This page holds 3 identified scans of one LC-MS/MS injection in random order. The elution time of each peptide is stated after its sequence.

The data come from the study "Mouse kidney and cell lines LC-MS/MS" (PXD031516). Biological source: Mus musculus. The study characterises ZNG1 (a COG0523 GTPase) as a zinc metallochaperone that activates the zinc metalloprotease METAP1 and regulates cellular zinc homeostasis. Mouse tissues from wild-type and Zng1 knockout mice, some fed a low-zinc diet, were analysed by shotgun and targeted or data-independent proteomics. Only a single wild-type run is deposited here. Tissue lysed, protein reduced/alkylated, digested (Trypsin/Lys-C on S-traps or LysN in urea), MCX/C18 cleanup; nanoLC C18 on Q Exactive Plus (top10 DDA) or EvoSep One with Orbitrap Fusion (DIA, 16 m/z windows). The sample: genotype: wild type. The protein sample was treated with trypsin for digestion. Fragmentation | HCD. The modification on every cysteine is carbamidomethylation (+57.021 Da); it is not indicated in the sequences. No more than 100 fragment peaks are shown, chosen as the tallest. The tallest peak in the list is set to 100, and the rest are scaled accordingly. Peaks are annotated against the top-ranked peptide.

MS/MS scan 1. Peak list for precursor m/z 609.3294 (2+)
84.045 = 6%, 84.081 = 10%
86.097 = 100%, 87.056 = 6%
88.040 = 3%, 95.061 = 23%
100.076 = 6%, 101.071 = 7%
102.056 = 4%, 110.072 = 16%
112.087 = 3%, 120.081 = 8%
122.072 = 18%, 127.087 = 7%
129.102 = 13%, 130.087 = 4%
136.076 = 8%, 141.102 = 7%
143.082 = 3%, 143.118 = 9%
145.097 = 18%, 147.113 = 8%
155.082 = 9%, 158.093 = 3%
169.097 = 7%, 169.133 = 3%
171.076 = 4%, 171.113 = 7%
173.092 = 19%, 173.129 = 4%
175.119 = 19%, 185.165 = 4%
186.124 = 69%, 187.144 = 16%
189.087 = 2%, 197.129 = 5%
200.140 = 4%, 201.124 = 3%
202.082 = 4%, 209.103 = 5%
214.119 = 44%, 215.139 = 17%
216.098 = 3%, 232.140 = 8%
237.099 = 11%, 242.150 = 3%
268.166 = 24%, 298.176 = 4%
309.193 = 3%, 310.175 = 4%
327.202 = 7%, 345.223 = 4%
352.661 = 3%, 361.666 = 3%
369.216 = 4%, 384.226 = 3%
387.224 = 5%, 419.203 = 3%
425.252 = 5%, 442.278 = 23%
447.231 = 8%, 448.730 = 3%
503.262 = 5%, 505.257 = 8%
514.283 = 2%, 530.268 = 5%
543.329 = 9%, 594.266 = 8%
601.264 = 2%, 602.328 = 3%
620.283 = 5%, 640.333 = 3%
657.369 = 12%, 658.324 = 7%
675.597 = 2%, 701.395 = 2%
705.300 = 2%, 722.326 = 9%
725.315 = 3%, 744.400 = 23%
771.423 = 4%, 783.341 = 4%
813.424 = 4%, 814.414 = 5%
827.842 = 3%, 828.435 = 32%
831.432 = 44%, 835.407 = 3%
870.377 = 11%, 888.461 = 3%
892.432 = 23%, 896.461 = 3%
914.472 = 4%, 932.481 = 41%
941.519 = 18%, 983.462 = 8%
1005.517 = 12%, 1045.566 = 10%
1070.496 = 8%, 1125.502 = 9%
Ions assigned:
175.119 y(1)
232.140 y(2)
345.223 y(3)
442.278 y(4)
543.329 y(5)
657.369 y(6)
744.400 y(7)
831.432 y(8)
932.481 y(9)
1045.566 y(10)
173.092 b(2)
387.224 b(4)
158.093 y(1)-NH3
425.252 y(4)-NH3
813.424 y(8)-H2O
814.414 y(8)-NH3
914.472 y(9)-H2O
514.283 y(10)-H2O++
155.082 b(2)-H2O
268.166 b(3)-H2O
369.216 b(4)-H2O
145.097 a(2)
86.097 immonium L/I
87.056 immonium N
112.087 immonium R-NH3
Best hit: ATLTSSNTPLGR
How sure: confident, 99%
Lower-ranked matches: none found
Further peaks fit a co-eluting peptide: NVIGLQM[Oxidation]GTNR/2 at m/z 609.81, with b(2) 214.119, b(3) 327.202, b(4) 384.226, y(4) 447.231, y(5) 594.266, y(6) 722.326, y(7) 835.407, y(8) 892.432, y(9) 1005.517
RT (min): 48.1

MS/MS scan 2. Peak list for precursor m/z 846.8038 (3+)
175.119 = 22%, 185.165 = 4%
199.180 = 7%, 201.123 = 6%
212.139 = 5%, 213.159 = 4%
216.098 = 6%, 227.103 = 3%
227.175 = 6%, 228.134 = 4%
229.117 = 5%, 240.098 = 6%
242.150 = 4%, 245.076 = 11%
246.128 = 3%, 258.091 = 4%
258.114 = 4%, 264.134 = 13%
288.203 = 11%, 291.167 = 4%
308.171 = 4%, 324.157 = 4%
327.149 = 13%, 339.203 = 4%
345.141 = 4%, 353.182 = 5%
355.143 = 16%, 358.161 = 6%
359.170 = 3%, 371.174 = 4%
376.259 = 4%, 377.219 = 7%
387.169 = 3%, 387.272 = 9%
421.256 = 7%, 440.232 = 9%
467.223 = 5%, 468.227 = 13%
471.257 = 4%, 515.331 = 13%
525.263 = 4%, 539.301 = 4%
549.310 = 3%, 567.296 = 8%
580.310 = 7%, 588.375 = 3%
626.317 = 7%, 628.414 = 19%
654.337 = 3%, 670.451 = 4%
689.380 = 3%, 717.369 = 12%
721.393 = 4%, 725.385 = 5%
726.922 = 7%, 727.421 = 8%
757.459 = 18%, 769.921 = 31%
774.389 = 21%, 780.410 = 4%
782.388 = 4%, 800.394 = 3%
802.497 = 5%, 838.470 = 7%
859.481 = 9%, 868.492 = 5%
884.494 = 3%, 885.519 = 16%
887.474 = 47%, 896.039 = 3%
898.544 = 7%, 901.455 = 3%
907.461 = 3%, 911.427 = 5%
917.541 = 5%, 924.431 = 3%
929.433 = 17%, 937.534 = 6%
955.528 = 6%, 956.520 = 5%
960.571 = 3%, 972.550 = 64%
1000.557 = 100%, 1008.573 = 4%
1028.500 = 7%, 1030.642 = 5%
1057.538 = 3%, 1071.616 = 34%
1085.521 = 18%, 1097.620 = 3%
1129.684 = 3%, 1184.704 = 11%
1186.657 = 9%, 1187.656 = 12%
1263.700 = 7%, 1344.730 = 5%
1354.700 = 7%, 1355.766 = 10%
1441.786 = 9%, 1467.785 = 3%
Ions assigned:
175.119 y(1)
288.203 y(2)
387.272 y(3)
515.331 y(4)
628.414 y(5)
757.459 y(6)
885.519 y(7)
972.550 y(8)
1071.616 y(9)
1184.704 y(10)
1344.730 y(11)
1441.786 y(12)
721.393 y(12)++
769.921 y(13)++
240.098 b(2)
353.182 b(3)
467.223 b(4)
580.310 b(5)
717.369 b(6)
774.389 b(7)
887.474 b(8)
1000.557 b(9)
1097.620 b(10)
549.310 b(10)++
1354.700 b(12)
1467.785 b(13)
868.492 y(7)-NH3
955.528 y(8)-NH3
725.385 b(13)-H2O++
859.481 a(8)
185.165 internal-IV-CO
199.180 internal-LL-CO
213.159 internal-IV
216.098 internal-SQ
227.175 internal-LL
228.134 internal-LN
242.150 internal-QL
258.091 internal-PC
308.171 internal-IHG
345.141 internal-SQE
355.143 internal-PPC
371.174 internal-PCI
421.256 internal-IHGL
468.227 internal-LPPC
567.296 internal-PPCIV
Best hit: [Gln->pyro-Glu]-QQLNIHGLLPPCIVSQELQVLR
How sure: confident, 99%
Lower-ranked matches: none found
RT (min): 129.7

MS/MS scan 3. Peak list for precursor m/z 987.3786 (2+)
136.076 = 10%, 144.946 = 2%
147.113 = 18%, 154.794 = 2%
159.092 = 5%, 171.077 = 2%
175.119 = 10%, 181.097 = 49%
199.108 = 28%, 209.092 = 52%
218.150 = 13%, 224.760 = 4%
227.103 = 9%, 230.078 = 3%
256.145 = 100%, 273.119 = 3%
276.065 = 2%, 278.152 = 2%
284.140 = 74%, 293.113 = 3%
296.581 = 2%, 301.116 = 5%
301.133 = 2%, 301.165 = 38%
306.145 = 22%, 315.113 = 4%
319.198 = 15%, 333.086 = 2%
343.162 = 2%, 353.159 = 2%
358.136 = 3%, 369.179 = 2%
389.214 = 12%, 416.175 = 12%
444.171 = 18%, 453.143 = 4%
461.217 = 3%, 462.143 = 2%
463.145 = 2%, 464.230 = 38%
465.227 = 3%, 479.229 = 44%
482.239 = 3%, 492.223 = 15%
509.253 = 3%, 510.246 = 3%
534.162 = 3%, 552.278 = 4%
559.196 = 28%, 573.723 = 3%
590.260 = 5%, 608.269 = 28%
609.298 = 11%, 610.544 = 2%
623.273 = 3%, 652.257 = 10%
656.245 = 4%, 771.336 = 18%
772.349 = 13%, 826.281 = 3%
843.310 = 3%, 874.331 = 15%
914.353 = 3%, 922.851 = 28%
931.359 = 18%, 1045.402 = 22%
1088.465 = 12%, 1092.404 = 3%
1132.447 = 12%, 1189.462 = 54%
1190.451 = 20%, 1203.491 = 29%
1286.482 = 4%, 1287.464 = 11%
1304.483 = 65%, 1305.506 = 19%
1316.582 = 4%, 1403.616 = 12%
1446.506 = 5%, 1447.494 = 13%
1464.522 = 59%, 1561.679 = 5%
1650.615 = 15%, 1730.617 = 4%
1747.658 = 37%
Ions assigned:
147.113 y(1)
218.150 y(2)
319.198 y(3)
479.229 y(4)
608.269 y(5)
771.336 y(6)
931.359 y(7)
1045.402 y(8)
1132.447 y(9)
1189.462 y(10)
1304.483 y(11)
1464.522 y(12)
1650.615 y(13)
1747.658 y(14)
874.331 y(14)++
922.851 y(15)++
227.103 b(2)
461.217 y(4)-H2O
590.260 y(5)-H2O
1286.482 y(11)-H2O
1287.464 y(11)-NH3
1446.506 y(12)-H2O
1447.494 y(12)-NH3
1730.617 y(14)-NH3
209.092 b(2)-H2O
306.145 b(3)-H2O
492.223 b(4)-H2O
652.257 b(5)-H2O
199.108 a(2)
256.145 internal-PW-CO
276.065 internal-CD
284.140 internal-PW
293.113 internal-YE
333.086 internal-CDG
444.171 internal-PWC
453.143 internal-CYE
462.143 internal-WCD
559.196 internal-PWCD
136.076 immonium Y
159.092 immonium W
Best hit: EPPWCDGSNCYECTAK
How sure: confident, 99%
Lower-ranked matches: none found
RT (min): 68.3